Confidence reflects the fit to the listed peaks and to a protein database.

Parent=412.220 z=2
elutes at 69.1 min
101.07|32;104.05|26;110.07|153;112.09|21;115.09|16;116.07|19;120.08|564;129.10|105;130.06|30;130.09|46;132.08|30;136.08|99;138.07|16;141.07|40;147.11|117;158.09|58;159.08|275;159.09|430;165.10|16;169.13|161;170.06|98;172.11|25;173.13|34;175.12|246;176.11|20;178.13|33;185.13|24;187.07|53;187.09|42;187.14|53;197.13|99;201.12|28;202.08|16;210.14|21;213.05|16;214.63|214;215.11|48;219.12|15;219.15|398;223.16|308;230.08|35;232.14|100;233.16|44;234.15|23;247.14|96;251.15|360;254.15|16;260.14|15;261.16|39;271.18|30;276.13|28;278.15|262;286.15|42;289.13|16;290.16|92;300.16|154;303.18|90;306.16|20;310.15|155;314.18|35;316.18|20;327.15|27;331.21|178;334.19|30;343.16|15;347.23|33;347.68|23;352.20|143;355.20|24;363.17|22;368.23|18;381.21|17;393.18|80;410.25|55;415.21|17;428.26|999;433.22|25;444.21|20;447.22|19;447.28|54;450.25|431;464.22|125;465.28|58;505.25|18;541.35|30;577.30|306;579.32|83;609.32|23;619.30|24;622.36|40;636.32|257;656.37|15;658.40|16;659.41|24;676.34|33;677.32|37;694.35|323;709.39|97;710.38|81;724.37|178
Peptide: VFLADMK, 99%
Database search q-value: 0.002; Neutral mass: 822.425 Da; Termini: one end was not made by the enzyme; Order not fixed by the main ion series: none
Fragment assignments:
y(1) +K: 147.11
y(2) +M: 278.15
y(3) +D: 393.18
y(4) +A: 464.22
y(5) +L: 577.30
y(6) +F: 724.37
b(2) +VF: 247.14
y(1)-H2O: 129.10
y(1)-NH3: 130.09
y(2)-H2O: 260.14
a(2): 219.15
int(LAD): 300.16
imm. M: 104.05
imm. F: 120.08

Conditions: Cleavage enzyme: trypsin. The spectra were recorded with HCD fragmentation.